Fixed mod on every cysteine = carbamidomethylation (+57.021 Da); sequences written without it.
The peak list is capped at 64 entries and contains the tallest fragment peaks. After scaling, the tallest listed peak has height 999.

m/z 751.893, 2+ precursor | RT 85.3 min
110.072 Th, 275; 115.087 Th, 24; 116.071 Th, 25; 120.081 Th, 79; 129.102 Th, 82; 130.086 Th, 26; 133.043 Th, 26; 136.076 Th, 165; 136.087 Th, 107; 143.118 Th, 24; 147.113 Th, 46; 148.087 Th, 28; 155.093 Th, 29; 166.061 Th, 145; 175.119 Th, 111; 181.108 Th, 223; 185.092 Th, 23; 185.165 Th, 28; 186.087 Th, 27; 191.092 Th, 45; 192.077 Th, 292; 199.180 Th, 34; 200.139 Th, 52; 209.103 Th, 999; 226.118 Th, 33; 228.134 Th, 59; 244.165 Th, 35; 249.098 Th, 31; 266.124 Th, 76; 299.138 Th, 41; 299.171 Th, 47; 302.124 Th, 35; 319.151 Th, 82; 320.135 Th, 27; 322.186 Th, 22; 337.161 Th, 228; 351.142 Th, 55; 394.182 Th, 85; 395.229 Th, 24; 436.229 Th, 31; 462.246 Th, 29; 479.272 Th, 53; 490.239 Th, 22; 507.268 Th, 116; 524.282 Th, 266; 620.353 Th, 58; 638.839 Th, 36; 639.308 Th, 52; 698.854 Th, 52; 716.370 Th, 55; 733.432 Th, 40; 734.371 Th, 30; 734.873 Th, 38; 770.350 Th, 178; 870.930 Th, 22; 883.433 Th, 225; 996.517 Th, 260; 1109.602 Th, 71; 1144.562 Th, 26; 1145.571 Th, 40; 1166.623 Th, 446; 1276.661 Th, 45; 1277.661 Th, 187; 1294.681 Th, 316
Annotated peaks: y1 +R at 175.119 | y2 +F at 322.186 | y4 +TT at 524.282 | y5 +D at 639.308 | y6 +M at 770.350 | y7 +L at 883.433 | y8 +L at 996.517 | y9 +L at 1109.602 | y10 +G at 1166.623 | y11 +Q at 1294.681 | y12 2+ +H at 716.370 | b2 +AH at 209.103 | b3 +Q at 337.161 | b4 +G at 394.182 | b5 +L at 507.268 | b6 +L at 620.353 | b7 +L at 733.432 | y11-H2O at 1276.661 | y11-NH3 at 1277.661 | y11-H2O 2+ at 638.839 | b2-H2O at 191.092 | b3-H2O at 319.151 | b3-NH3 at 320.135 | b5-NH3 at 490.239 | a2 at 181.108 | a5 at 479.272 | QG internal at 186.087 | HQ internal at 266.124 | QGL internal at 299.171 | HQGL internal at 436.229 | imm H at 110.072 | imm F at 120.081
ID: AHQGLLLMDTTFR
Assignment confidence: 99%
Molecular formula: C66H107N19O19S
Intensity explained: 74%
Bond coverage: 11 of 12
Source protein: Pyruvate carboxylase (LOC127379184, A0A8C4HME9)
Residues: 577-589
Protein's organism: Dicentrarchus labrax
Observed mass: 1501.771 Da
Order taken from the database: none

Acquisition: Species sampled: Dicentrarchus labrax. Conditions of this sample: material: liver; time: 85 days of feeding. For digestion, trypsin was used. Instrument used: Q Exactive.